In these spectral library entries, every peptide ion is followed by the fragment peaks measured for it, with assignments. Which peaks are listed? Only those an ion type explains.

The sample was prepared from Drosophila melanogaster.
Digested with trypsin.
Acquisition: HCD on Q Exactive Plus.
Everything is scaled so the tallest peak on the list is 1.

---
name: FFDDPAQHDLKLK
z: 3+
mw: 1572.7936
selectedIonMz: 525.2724
mzs: [110.072,120.081,129.102,130.086,147.113,169.097,253.093,260.197,267.149,295.144,297.156,378.129,476.782,501.376,549.242,582.823,616.402,640.336,713.871,753.463,881.521]
intensities: [0.150,1.000,0.183,0.047,0.092,0.037,0.103,0.076,0.355,0.072,0.031,0.030,0.024,0.041,0.026,0.092,0.026,0.249,0.123,0.056,0.025]
label: ["immonium H","immonium F","y1-H2O","y1-NH3","y1","internal-PA","internal-HD","y2","a2","b2","internal-PAQ","internal-FDD","y8++","y4","internal-PAQHD","y10++","y5","y11++","y12++","y6","y7"]
Estimated confidence: 99%

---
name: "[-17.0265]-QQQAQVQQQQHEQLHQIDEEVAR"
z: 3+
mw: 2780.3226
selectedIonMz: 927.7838
mzs: [240.098,328.162,345.225,368.157,439.194,456.220,548.773,567.253,603.312,666.321,718.339,733.864,802.396,805.400,831.425,848.086,857.916,866.430,911.932,921.780,922.107,930.451,959.479,975.961,985.972,994.484,1032.509,1049.507,1050.001,1058.512,1090.016,1096.541,1108.048,1163.562,1172.077,1207.598]
intensities: [0.193,0.109,0.076,1.000,0.759,0.113,0.231,0.445,0.246,0.480,0.134,0.105,0.234,0.196,0.183,0.144,0.143,0.146,0.115,0.133,0.826,0.121,0.245,0.151,0.307,0.301,0.086,0.160,0.625,0.668,0.124,0.187,0.725,0.192,0.285,0.235]
label: ["b2","internal-QQA","y3","b3","b4","internal-QQAQ","y9++","b5","y5","b6","y6","y12++","y13++","y20+++","y7","y21+++","y14-NH3++","y14++","b15++","p-H2O+++","p-NH3+++","y15++","y8","b16++","y16-NH3++","y16++","b17++","y17-H2O++","y17-NH3++","y17++","b18++","y9","y18++","y19-NH3++","y19++","y20++"]
Estimated confidence: 99%

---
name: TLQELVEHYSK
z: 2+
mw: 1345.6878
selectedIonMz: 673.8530
mzs: [101.072,102.055,110.072,129.103,130.087,136.076,147.113,185.165,187.144,201.124,213.160,215.139,229.119,234.145,242.150,258.109,343.198,371.193,397.209,472.241,534.268,557.781,558.274,566.786,623.328,663.310,762.379,875.463,1004.507,1115.542,1132.564]
intensities: [0.340,0.076,0.302,1.000,0.085,0.217,0.182,0.063,0.871,0.076,0.055,0.342,0.084,0.113,0.133,0.126,0.103,0.061,0.095,0.078,0.136,0.244,0.316,0.144,0.104,0.174,0.218,0.201,0.258,0.147,0.193]
label: ["immonium Q","immonium E","immonium H","y1-H2O","y1-NH3","immonium Y","y1","internal-LV-CO","a2","internal-VE-CO","internal-LV","b2","internal-VE","y2","internal-LQ","internal-QE","b3","internal-LQE","y3","b4","y4","y9-H2O++","y9-NH3++","y9++","y10++","y5","y6","y7","y8","y9-NH3","y9"]
Estimated confidence: 99%

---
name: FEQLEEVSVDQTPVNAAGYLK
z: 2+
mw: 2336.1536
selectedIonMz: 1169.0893
mzs: [260.197,277.119,353.182,371.192,372.176,405.178,471.245,480.283,500.235,518.263,551.319,622.355,647.305,736.401,758.331,776.346,858.397,875.413,932.520,944.438,962.447,1033.569,1043.504,1144.597,1161.637,1258.646,1259.641,1276.656,1375.730,1387.640,1405.654,1444.751,1462.756,1561.827,1690.874,1819.904]
intensities: [0.102,0.126,0.057,0.092,0.052,0.374,0.058,0.213,0.066,0.169,0.125,0.074,0.170,0.152,0.050,0.237,0.068,0.250,0.625,0.145,0.089,0.266,0.097,0.082,0.176,0.053,0.058,0.678,0.266,0.051,0.087,0.050,1.000,0.253,0.222,0.156]
label: ["y2","b2","internal-EQL-H2O","internal-EQL","internal-LEE","b3","internal-LEEV","y4","internal-EQLE","b4","y5","y6","b5","y7","b6-H2O","b6","b7-NH3","b7","y9","b8-H2O","b8","y10","b9-H2O","y11-NH3","y11","y12-H2O","y12-H2O isotope","y12","y13","b12-H2O","b12","y14-H2O","y14","y15","y16","y17"]
Estimated confidence: 99%

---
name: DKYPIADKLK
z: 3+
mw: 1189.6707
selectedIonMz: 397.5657
mzs: [84.081,86.097,88.040,129.103,130.086,136.076,147.113,185.128,226.119,244.129,260.197,287.682,388.292,389.182,392.750,407.193,428.251,474.282,503.319,504.246,574.356,687.440]
intensities: [0.125,1.000,0.038,0.247,0.041,0.482,0.083,0.055,0.063,0.083,0.065,0.052,0.059,0.068,0.068,0.145,0.072,0.046,0.105,0.214,0.358,0.038]
label: ["immonium K-NH3","immonium L/I","a1","y1-H2O","y1-NH3","immonium Y","y1","internal-IA","b2-H2O","b2","y2","y5++","y3","b3-H2O","y7++","b3","internal-IADK","y8++","y4","b4","y5","y6"]
Estimated confidence: 99%